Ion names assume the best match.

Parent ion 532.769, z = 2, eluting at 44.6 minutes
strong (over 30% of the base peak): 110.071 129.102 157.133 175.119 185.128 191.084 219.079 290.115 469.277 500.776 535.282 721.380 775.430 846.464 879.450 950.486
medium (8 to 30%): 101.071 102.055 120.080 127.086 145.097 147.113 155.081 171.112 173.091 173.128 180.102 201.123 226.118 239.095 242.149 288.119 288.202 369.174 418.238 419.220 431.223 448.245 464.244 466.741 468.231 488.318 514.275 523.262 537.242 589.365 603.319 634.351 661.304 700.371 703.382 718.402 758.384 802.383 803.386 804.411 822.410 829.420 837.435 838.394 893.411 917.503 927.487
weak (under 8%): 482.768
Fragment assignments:
mz,ion
102.055,Imm-E
155.081,b2-64
175.119,y1
191.084,a2
219.079,b2
226.118,b3-64
288.119,internal-GET
288.202,y2
290.115,b3
488.318,y4
500.776,p-64^2
589.365,y5
718.402,y6
775.430,y7
846.464,y8
917.503,y9
Assignment: M(+15.99)AAGETTVIR
ID confidence: 90%
Modified residues: oxidation on M1
Formula: C43H77N13O16S
Cleavages seen: 8 of 9
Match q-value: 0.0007
Stretches of unproven order: T7-V8
Likely co-fragmented peptide: LAGTSVSSVSR, charge 2, m/z 532.29; its peaks: b2 185.128, b3 242.149, y5 535.282, y6 634.351, y7 721.380, y9 879.450, y10 950.486

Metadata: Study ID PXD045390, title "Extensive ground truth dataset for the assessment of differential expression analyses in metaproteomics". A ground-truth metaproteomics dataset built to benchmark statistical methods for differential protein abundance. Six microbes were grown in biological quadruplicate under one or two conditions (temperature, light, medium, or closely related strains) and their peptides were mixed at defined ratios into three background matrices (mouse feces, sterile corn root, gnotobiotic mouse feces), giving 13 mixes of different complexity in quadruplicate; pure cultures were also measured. Protein digestion was performed with trypsin. Mass spectrometer: Orbitrap Exploris 480. Fragmentation method: HCD.